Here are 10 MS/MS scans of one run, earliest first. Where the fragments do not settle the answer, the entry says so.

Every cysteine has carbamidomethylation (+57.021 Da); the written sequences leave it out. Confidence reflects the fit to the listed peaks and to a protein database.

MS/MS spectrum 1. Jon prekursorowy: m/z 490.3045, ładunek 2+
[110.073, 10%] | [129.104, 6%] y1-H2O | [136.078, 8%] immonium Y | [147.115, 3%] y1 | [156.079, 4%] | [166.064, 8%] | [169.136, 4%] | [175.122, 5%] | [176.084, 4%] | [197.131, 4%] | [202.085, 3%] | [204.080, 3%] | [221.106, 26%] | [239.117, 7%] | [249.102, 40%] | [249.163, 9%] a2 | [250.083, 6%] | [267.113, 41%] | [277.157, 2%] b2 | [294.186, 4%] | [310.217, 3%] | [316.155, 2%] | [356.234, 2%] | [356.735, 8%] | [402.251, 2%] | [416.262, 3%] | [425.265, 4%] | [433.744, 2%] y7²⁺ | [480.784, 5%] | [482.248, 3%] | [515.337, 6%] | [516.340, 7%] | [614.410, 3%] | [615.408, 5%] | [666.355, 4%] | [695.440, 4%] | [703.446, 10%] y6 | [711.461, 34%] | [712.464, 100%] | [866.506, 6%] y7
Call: IYSEVLKK (confidence 85%)
Order not fixed by the main ion series: S3-K7

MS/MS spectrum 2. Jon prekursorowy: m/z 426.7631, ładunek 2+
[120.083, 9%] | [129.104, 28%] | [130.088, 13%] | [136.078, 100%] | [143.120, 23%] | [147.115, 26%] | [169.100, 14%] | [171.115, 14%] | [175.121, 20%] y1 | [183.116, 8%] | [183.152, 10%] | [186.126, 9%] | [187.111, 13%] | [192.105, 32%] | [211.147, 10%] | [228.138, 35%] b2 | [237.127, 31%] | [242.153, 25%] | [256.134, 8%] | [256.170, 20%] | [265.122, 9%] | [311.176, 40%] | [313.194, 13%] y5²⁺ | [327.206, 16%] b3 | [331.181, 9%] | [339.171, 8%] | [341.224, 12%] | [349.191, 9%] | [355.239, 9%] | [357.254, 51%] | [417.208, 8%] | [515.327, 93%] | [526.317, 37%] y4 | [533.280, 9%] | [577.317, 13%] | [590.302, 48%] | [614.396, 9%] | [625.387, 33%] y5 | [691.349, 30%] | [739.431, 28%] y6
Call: INVTIHR (confidence 85%)
Order not fixed by the main ion series: T4-H6

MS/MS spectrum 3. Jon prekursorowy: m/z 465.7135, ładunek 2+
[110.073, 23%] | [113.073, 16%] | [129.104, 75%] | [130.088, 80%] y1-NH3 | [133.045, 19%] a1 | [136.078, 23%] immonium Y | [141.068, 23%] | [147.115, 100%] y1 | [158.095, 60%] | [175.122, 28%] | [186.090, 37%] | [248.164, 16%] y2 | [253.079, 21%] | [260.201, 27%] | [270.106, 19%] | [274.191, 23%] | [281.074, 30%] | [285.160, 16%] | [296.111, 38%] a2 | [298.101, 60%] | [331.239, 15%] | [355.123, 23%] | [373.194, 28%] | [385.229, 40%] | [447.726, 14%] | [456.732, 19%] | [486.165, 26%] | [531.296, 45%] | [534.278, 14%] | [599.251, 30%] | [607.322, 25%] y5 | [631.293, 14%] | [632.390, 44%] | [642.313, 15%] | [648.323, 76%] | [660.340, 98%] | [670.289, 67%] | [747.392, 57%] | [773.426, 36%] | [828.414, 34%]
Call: CYVEMTK (confidence 95%)
Order not fixed by the main ion series: C1-Y2, V3-M5

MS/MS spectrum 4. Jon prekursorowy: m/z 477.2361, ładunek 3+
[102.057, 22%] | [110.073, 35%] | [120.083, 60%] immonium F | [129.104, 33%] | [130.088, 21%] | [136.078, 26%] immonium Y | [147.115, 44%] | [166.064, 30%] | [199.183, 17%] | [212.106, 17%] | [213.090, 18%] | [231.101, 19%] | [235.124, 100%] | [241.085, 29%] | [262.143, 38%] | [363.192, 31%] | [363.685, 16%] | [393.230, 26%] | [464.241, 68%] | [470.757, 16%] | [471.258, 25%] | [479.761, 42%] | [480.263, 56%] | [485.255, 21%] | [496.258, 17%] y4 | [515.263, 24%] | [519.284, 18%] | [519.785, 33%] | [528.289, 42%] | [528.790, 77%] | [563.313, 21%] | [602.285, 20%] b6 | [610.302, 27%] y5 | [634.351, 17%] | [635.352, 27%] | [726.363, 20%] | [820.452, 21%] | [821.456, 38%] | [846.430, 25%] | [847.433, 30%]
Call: KDDATAFANSAYR (confidence 90%)
Order not fixed by the main ion series: K1-A6, F7-A8, S10-R13

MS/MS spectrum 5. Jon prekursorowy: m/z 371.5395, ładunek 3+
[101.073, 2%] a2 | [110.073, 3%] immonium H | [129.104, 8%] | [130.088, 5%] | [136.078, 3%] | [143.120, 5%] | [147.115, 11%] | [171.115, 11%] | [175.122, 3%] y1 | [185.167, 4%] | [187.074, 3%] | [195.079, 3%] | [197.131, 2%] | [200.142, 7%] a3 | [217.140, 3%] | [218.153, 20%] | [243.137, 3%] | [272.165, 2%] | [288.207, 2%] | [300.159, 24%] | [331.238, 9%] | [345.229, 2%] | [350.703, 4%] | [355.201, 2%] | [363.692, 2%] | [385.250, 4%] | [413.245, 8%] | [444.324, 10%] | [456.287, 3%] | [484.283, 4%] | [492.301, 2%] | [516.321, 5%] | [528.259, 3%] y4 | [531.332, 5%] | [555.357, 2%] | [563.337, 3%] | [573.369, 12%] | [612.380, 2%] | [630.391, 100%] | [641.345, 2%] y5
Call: GAVLMITHDR (confidence 90%)
Order not fixed by the main ion series: G1-M5, T7-D9

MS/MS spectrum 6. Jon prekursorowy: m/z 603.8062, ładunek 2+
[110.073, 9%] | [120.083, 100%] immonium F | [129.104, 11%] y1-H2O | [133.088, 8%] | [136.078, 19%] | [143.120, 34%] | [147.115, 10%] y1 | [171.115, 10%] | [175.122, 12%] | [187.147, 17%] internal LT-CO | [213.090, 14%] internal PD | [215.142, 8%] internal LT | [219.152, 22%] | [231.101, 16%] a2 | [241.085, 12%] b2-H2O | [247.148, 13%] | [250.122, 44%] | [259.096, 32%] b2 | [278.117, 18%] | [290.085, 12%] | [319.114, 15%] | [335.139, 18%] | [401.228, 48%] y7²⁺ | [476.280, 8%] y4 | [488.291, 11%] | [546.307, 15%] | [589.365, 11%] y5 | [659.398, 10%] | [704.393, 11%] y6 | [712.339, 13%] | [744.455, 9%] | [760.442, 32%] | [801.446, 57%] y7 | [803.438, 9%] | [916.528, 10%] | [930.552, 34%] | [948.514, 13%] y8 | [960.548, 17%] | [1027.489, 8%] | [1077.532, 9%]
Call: EEFPDLTVEK (confidence 99%)
Order not fixed by the main ion series: T7-E9

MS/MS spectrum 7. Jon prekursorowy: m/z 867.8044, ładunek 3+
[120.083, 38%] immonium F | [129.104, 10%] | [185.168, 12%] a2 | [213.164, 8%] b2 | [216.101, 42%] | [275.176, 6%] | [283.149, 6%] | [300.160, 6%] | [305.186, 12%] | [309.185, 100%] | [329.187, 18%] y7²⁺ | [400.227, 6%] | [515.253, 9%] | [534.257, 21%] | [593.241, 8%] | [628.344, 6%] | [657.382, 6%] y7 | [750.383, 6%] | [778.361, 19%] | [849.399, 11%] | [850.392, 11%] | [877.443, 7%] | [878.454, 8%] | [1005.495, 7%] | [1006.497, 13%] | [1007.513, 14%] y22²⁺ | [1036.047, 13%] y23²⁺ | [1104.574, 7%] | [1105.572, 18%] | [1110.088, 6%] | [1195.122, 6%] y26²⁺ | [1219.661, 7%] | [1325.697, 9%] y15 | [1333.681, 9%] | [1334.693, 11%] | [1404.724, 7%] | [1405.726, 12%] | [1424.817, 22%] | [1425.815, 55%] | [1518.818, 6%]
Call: VLGNFGGGSVLM[Oxidation]KPAAEGSGVTAGGPVR (confidence 60%)
Further peaks fit a co-eluting peptide: SQLADIVQQESEVSAK (2+), giving 216.101 [b2], 305.186 [y3], 400.227 [b4], 515.253 [b5], 877.443 [y8], 1005.495 [y9], 1104.574 [y10]

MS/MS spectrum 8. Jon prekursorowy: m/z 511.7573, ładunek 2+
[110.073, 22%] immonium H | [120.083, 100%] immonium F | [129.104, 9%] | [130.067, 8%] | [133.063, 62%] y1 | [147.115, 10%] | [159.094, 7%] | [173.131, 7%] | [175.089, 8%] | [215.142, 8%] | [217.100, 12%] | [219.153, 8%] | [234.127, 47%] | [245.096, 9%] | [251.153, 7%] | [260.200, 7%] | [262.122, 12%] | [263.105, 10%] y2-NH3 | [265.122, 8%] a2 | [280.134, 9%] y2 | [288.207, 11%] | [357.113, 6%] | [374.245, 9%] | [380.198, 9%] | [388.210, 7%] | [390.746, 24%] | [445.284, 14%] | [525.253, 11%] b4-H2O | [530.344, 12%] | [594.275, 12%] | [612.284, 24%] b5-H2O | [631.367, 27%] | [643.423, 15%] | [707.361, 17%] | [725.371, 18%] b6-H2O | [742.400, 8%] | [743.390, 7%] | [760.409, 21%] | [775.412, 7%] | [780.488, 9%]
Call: EYIHSLFN (confidence 90%)
Order not fixed by the main ion series: E1-L6

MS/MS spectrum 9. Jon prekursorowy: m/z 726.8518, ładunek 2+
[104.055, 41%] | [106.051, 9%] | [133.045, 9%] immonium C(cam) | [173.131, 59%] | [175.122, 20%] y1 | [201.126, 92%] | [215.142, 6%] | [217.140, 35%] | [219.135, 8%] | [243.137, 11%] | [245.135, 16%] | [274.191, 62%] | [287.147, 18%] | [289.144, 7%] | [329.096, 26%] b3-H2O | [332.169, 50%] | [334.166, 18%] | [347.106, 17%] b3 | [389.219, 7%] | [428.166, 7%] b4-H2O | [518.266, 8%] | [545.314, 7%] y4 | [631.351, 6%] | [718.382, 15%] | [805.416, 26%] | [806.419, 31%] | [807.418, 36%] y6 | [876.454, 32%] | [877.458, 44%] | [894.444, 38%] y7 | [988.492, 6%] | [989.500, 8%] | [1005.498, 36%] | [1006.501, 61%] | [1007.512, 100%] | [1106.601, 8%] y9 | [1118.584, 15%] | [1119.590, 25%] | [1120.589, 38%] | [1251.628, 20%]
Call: EGCVLSFDQLER (confidence 90%)
Order not fixed by the main ion series: E1-C3, V4-L5, F7-D8, Q9-E11
Further peaks fit a co-eluting peptide: SLMIEASSIEDVR (2+), giving 201.126 [b2], 274.191 [y2], 332.169 [b3], 389.219 [y3], 518.266 [y4], 631.351 [y5], 718.382 [y6], 805.416 [y7], 876.454 [y8], 1005.498 [y9], 1118.584 [y10]

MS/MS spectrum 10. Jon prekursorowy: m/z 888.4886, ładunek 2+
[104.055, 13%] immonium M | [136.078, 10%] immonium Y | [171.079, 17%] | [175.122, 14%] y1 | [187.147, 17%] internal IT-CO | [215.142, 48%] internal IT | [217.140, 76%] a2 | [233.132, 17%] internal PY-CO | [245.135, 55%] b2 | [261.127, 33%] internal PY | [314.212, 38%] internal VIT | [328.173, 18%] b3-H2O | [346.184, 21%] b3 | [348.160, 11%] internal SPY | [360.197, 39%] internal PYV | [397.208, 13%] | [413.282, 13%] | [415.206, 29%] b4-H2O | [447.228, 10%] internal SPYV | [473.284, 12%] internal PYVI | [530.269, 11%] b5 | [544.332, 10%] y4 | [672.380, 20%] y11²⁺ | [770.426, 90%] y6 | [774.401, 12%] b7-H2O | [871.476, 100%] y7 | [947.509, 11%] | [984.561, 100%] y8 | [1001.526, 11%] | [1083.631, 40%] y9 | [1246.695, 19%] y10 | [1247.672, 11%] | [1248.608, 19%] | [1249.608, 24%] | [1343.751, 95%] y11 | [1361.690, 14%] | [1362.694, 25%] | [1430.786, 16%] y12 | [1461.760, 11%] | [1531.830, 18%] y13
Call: MITSPYVITPEQLQR (confidence 99%)
Order not fixed by the main ion series: M1-I2, P10-E11, Q12-Q14

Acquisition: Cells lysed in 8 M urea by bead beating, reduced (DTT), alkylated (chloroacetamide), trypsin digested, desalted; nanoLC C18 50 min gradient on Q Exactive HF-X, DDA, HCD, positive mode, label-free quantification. Sample details: material: bacterial cells; medium: meat simulation medium; time: exponential growth phase. The peptides come from proteins digested with trypsin. The spectra come from Q Exactive HF-X, and fragmentation was by HCD.